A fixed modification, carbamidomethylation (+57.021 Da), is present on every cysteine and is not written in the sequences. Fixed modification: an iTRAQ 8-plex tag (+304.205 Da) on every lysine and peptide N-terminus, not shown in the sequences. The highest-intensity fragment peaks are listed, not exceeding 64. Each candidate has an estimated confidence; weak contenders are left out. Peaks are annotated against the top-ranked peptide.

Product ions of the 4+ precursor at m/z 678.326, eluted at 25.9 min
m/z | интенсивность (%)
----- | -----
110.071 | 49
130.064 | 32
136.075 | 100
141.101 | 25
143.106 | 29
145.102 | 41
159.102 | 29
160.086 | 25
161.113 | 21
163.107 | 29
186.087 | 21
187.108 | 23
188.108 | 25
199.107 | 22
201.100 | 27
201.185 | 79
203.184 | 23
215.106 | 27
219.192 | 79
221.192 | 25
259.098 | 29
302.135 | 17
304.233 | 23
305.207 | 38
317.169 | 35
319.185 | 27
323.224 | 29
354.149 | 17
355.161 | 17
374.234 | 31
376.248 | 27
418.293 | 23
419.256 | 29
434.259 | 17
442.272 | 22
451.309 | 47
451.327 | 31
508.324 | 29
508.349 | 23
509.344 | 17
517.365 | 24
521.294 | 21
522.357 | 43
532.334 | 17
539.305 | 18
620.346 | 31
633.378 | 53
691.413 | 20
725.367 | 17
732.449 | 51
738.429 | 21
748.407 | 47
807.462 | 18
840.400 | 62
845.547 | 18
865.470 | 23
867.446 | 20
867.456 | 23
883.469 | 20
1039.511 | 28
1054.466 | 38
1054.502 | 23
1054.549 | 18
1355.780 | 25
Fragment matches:
451.327,y1 +K
522.357,y2 +A
738.429,y4 +TD
419.256,y5²⁺ +V
539.305,b2 +SF
725.367,b4 +AD
840.400,b5 +D
1054.502,b7 +VD
620.346,y3-NH3
521.294,b2-H2O
136.075,imm. Y
Interpretation: SFADDVDVDAEGNAYVTDAK, probability 90%
Modified residues: only the fixed ones; Elemental formula: C103[13C]14H180N28[15N]2O43; Explained intensity: 20%; Backbone bonds with an ion: 8 of 19; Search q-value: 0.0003; Protein's organism: Arachis hypogaea; Observed mass: 2709.275 Da; Order not shown by the fragments: S1-F2, A3-D4, V6-D7, V8-Y15, T17-D18

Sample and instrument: Derived from Arachis hypogaea. Sample conditions: run type: fraction series; material: shell; extract: high-pH reversed-phase peptide fraction; itraq channels: mixed treatment conditions. The proteins underwent trypsin digestion. Mass spectrometer used: TripleTOF 5600.